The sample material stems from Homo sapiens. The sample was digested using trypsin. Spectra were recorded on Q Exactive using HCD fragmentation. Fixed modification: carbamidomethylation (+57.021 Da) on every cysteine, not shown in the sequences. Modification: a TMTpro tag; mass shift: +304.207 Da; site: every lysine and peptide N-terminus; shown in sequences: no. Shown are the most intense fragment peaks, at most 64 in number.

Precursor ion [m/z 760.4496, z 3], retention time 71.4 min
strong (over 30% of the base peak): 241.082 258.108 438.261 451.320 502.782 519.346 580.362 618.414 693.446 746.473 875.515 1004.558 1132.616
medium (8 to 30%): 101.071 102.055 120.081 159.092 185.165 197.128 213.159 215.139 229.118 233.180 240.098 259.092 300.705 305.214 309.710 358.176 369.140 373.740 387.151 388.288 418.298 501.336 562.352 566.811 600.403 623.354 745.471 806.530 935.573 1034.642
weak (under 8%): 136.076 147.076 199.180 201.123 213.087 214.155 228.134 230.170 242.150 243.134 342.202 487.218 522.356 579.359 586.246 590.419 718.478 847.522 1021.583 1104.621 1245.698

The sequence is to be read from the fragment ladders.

With a charge of 3+, the precursor at m/z 760.4496 amounts to 2278.327 Da as a neutral molecule.

Here is the y series, read from the C-terminus and starting from water plus a proton (19.018):
y1 451.320: +432.302 = K(+304.21)
y2 580.362: +129.042 = E
y3 693.446: +113.084 = L/I
y4 806.530: +113.084 = L/I
y5 935.573: +129.043 = E
y6 1034.642: +99.069 = V
Delta mass, final y ion to intact peptide (MH+): 1244.69 = a gap of unknown composition

Reading from the N-terminal end, the b series starts at a proton (1.007):
b1 418.298: +417.291 = L/I with the terminal +304.21
b2 519.346: +101.048 = T
b3 618.414: +99.068 = V
b4 746.473: +128.059 = Q
b5 875.515: +129.042 = E
b6 1004.558: +129.043 = E
b7 1132.616: +128.058 = Q
b8 1245.698: +113.082 = L/I

So the match is LTVQEEQIVELIEK, and its mass works out to 2278.328 Da. Note that the steps do not separate L from I.

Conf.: very high, 99%
Peaks accounted for: 101.071 Q immonium, 102.055 E immonium, 185.165 int. IV-CO, 201.123 int. TV, 213.159 int. IV, 214.155 int. QI-CO, 215.139 int. EL-CO, 228.134 int. VQ, 229.118 int. VE, 240.098 int. QE-H2O, 241.082 int. EE-H2O, 242.150 int. QI, 243.134 int. EL, 258.108 int. QE, 259.092 int. EE, 305.214 intact tag, 342.202 int. IVE, 369.140 int. QEE-H2O, 387.151 int. QEE, 418.298 b1, 451.320 y1, 501.336 b2-H2O, 519.346 b2, 562.352 y2-H2O, 580.362 y2, 590.419 a3, 600.403 b3-H2O, 618.414 b3, 693.446 y3, 718.478 a4, 746.473 b4, 806.530 y4, 847.522 a5, 875.515 b5, 935.573 y5, 1004.558 b6, 1034.642 y6, 1104.621 a7, 1132.616 b7, 1245.698 b8